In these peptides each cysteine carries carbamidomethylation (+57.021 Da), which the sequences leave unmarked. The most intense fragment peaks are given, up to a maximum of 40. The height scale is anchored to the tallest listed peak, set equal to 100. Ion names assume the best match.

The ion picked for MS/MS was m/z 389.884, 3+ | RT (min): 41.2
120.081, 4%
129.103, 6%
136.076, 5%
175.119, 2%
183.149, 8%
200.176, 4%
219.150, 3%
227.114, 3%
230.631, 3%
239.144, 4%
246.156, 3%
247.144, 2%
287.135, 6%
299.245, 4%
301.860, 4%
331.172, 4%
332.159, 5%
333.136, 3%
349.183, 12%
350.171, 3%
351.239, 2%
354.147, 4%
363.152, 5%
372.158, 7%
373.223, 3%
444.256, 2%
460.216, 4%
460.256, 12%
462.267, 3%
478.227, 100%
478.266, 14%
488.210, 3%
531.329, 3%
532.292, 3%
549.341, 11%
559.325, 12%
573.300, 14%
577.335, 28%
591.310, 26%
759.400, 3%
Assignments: 136.076 (imm Y), 200.176 (a2), 230.631 (b4-H2O^2), 287.135 (y2-NH3), 331.172 (int. SSR), 332.159 (int. VYS-H2O), 350.171 (int. VYS), 373.223 (b3-H2O), 444.256 (int. LSSR), 460.216 (y4-H2O), 460.256 (b4-H2O), 478.227 (y4), 478.266 (b4), 549.341 (a5), 559.325 (b5-H2O), 573.300 (y5-H2O), 577.335 (b5), 591.310 (y5), 759.400 (y7-H2O)
Interpretation: KVYSVLSSRE (prob. 90%)
Modifications: none | Formula: C51H86N14O17 | Matched intensity: 74% | Cleavages seen: 3 of 9 | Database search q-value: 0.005 | Protein's organism: Stylophora pistillata | Observed mass: 1166.630 Da | Stretches of unproven order: K1-S4, S7-E10

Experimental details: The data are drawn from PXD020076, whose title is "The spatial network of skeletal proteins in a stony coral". Taxonomy: Stylophora pistillata. The study maps spatial protein–protein interactions among the organic matrix proteins embedded in the skeleton of the stony coral Stylophora pistillata. Cleaned, powdered skeleton was chemically cross-linked with BS3, then decalcified in EDTA, giving EDTA-soluble and EDTA-insoluble protein fractions. Cross-linked peptides were identified by tandem mass spectrometry to build interaction networks. The sample: material: skeleton (cleaned skeletal powder); treatment: BS3 cross-linking; extract: EDTA-soluble skeletal organic matrix. Protease used: trypsin. Note that the instrument was Q Exactive HF.